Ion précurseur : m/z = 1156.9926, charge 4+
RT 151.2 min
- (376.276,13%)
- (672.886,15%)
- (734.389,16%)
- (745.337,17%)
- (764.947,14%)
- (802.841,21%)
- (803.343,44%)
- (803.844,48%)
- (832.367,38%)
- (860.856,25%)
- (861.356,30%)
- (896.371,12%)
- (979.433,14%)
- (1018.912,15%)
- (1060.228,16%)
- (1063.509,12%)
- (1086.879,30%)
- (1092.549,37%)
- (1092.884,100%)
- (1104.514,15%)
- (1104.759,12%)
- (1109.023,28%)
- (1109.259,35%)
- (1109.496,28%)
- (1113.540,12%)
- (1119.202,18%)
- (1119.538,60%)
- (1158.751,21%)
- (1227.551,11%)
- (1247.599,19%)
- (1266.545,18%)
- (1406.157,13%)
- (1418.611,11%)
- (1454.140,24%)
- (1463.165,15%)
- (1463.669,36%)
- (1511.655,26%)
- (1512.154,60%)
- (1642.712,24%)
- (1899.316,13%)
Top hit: (tmt)-LK(tmt)DEGNVEALT(ph)DDGEEGS(ph)IDEADPYSDYFSSDS(ph)K(tmt) [15%] or (tmt)-LK(tmt)DEGNVEALTDDGEEGS(ph)IDEADPYS(ph)DYFSSDS(ph)K(tmt) [10%] or (tmt)-LK(tmt)DEGNVEALT(ph)DDGEEGS(ph)IDEADPYSDYFSS(ph)DSK(tmt) [5%] or (tmt)-LK(tmt)DEGNVEALT(ph)DDGEEGSIDEADPYS(ph)DYFSSDS(ph)K(tmt) [5%]
Too few site-determining ions to place the modification firmly.
Observed mass: 4623.941 Da
Assignments, taking the likeliest candidate: 376.28: y1, 745.34: y4, 832.37: y5, 979.43: y6, 802.84: y11(2+), 734.39: y5-H3PO4

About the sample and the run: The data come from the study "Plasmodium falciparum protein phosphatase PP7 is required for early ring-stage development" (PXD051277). The sample was sourced from Plasmodium falciparum 3D7. Protease for the digest: trypsin. Instrument used: Orbitrap Eclipse. Fragmentation used: CID.